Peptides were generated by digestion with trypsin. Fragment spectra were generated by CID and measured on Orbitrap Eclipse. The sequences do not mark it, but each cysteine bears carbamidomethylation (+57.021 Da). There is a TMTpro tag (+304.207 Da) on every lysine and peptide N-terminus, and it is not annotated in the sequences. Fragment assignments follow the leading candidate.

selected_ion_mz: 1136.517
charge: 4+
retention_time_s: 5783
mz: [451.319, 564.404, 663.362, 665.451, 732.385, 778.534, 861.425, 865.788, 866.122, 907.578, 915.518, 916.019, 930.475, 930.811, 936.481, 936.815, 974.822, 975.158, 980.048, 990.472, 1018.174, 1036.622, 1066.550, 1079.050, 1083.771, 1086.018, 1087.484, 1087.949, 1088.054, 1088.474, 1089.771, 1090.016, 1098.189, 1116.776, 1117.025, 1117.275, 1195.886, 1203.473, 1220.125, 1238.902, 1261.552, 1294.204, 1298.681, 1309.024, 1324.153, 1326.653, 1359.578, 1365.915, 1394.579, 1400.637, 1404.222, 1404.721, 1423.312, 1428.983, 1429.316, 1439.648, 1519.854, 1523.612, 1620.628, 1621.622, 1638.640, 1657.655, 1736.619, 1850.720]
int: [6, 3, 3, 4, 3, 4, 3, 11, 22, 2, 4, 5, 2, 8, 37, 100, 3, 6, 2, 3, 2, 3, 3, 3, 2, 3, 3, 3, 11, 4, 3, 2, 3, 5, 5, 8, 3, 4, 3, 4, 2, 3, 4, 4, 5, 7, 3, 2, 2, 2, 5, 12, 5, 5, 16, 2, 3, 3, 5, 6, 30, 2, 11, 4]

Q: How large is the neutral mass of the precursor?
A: M = (m/z − 1.00728) × 4 = 4542.039 Da.

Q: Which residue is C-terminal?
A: Lysine, symbol K.

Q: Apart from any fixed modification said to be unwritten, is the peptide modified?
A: Yes. Modification entry: phosphorylation on S4.

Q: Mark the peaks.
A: 451.319 = y(1)+, 564.404 = y(2)+, 665.451 = y(3)+, 778.534 = y(4)+, 907.578 = y(5)+, 1036.622 = y(6)+, 1519.854 = y(11)+, 915.518 = y(14)++, 1220.125 = y(20)++, 865.788 = y(21)+++, 1404.222 = y(23)++, 936.481 = y(23)+++, 974.822 = y(24)+++, 663.362 = b(3)+, 1203.473 = b(7)+, 1736.619 = b(11)+, 732.385 = b(4)-H3PO4+, 861.425 = b(5)-H3PO4+, 990.472 = b(6)-H3PO4+, 1394.579 = b(9)-H3PO4+, 1523.612 = b(10)-H3PO4+, 1638.640 = b(11)-H3PO4+, 1850.720 = b(13)-H3PO4+, 866.122 = y(21)+++ iso1, 916.019 = y(14)++ iso1, 936.815 = y(23)+++ iso1, 975.158 = y(24)+++ iso1, 1404.721 = y(23)++ iso1

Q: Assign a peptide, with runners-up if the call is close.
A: TQES[+79.9663]EEDCEEDPDRYACSGAPGRPSGLEEELTLK, 0.95

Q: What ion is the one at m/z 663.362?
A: mz=663.362; ion=b(3)+; description=the first 3 residues (TQE), charge 1+

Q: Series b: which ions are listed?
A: b3, b7 and b11.

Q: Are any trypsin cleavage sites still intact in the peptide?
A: missed=1; after R14.